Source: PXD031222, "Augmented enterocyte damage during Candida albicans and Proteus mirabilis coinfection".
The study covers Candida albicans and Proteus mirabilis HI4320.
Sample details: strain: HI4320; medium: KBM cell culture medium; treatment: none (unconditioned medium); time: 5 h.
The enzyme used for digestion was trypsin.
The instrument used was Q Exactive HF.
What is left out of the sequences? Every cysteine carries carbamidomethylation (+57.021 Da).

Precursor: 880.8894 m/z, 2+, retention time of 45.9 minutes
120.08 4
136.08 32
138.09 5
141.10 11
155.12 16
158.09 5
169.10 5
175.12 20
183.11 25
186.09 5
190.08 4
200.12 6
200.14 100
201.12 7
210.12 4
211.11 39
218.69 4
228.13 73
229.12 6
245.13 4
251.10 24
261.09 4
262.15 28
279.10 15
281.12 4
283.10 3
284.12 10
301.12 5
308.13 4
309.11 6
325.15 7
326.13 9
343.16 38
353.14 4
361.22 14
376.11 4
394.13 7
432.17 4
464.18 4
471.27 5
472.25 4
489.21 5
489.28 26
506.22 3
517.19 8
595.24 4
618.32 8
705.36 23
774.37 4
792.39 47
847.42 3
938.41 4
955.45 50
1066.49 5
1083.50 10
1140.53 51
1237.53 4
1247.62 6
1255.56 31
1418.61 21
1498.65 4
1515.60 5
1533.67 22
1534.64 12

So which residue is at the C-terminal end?
R (arginine).

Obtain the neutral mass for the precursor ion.
1759.764 Da, calculated as (m/z − 1.00728) × 2.

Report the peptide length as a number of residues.
A total of 15 residues.

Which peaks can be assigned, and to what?
y(1) +R = 175.12; y(2) +S = 262.15; y(3) +V = 361.22; y(4) +Q = 489.28; y(5) +E = 618.32; y(6) +S = 705.36; y(7) +S = 792.39; y(8) +Y = 955.45; y(9) +Q = 1083.50; y(10) +G = 1140.53; y(11) +D = 1255.56; y(12) +Y = 1418.61; b(2) +NL = 228.13; b(3) +D = 343.16; b(4) +Y = 506.22; y(1)-NH3 = 158.09; y(2)-NH3 = 245.13; y(4)-H2O = 471.27; y(4)-NH3 = 472.25; y(7)-H2O = 774.37; y(8)-NH3 = 938.41; y(9)-NH3 = 1066.49; b(2)-H2O = 210.12; b(2)-NH3 = 211.11; b(3)-H2O = 325.15; b(3)-NH3 = 326.13; a(2) = 200.14; internal-GQ = 186.09; internal-LD-CO = 201.12; internal-LD = 229.12; internal-YS = 251.10; internal-DY = 279.10; internal-DGQ = 301.12; internal-DYD = 394.13; internal-YDGQ = 464.18; Imm-Y = 136.08

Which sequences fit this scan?
NLDYDGQYSSEQVSR (0.99)

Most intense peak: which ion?
Peak m/z 200.14 -> a(2): the first 2 residues (NL), charge 1+, minus CO.

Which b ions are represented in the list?
b2, b3 and b4.

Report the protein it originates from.
Large ribosomal RNA subunit accumulation protein YceD (PMI0856, B4ETC4, Proteus mirabilis), residues 19 to 33.